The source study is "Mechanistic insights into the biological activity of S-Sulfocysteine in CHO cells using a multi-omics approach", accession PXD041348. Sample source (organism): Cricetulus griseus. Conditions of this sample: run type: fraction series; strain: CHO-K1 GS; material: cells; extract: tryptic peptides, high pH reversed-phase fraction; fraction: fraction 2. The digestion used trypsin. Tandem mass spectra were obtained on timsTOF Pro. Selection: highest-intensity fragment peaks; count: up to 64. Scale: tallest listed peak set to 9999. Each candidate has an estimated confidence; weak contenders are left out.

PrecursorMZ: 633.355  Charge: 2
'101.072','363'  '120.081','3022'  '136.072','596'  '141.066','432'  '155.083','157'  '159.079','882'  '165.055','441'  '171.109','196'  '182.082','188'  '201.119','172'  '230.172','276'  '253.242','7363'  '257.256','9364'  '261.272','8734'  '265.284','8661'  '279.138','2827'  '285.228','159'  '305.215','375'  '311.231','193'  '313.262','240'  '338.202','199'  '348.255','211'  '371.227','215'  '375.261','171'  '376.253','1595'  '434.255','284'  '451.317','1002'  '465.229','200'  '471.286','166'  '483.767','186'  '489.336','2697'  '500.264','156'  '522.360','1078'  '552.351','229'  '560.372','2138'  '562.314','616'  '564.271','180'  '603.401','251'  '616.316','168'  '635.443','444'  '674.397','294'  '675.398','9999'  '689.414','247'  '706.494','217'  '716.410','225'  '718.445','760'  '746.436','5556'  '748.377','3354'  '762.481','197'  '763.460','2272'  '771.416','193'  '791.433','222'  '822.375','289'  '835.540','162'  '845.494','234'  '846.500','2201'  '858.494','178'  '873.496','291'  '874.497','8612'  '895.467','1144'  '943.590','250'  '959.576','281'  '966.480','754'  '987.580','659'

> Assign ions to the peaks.
182.082 -> y1 | 279.138 -> y2 | 376.253 -> b1 | 489.336 -> b2 | 560.372 -> b3 | 675.398 -> b4 | 746.436 -> b5 | 874.497 -> b6 | 987.580 -> b7 | 348.255 -> a1 | 718.445 -> a5 | 846.500 -> a6 | 101.072 -> immonium Q | 305.215 -> tag ion

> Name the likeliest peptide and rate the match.
(+304.21)-ALADAQIPY
Confidence: near certain, 99%